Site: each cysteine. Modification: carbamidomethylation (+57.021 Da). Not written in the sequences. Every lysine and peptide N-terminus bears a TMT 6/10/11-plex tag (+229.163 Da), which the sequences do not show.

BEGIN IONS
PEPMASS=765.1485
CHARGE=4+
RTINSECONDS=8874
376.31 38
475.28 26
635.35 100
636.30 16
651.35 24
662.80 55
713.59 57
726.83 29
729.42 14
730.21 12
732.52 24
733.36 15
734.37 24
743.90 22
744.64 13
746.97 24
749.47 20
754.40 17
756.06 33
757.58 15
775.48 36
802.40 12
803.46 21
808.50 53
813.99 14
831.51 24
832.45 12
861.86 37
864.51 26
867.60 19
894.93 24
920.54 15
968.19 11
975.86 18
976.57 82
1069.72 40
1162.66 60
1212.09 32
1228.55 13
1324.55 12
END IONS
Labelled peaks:
376.31 y1
475.28 y2
635.35 y3
636.30 y3 isotope
662.80 b9^2+
726.83 b10^2+
732.52 y9^2+
734.37 y4
803.46 y11^2+
867.60 y12^2+
920.54 y6
976.57 b13^2+
1069.72 b15^2+
1162.66 b17^2+
1212.09 b18^2+
1324.55 b9
Potential peptides:
- LVDVEDM[Oxidation]NYQAAKGEGEVCVK, probability 90%
Modified residues: oxidation on M7
Error: -3.9 ppm
Bonds covered: 9 of 20
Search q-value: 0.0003
From protein: Long-chain-fatty-acid--CoA ligase 1 (Acsl1, P18163)
Protein positions: 492-512
Protein's organism: Rattus norvegicus
Observed mass: 3056.565 Da
Residues whose order the peaks leave open: L1-Y9, G14-E15, G16-E17

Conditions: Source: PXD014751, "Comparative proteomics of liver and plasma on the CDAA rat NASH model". The biological material was derived from Rattus norvegicus. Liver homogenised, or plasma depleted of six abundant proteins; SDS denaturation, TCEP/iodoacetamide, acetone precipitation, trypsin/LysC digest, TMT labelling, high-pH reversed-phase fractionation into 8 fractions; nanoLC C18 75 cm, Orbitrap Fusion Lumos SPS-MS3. The sample: strain: Han Wistar (RjHan:WI); time: 12 weeks on diet; diet: CDAA and CSAA animals mixed in one TMT plex. Digestion of the proteins employed trypsin. Mass spectrometer Orbitrap Fusion Lumos, fragmentation CID. Fragment tolerance: 0.5 m/z.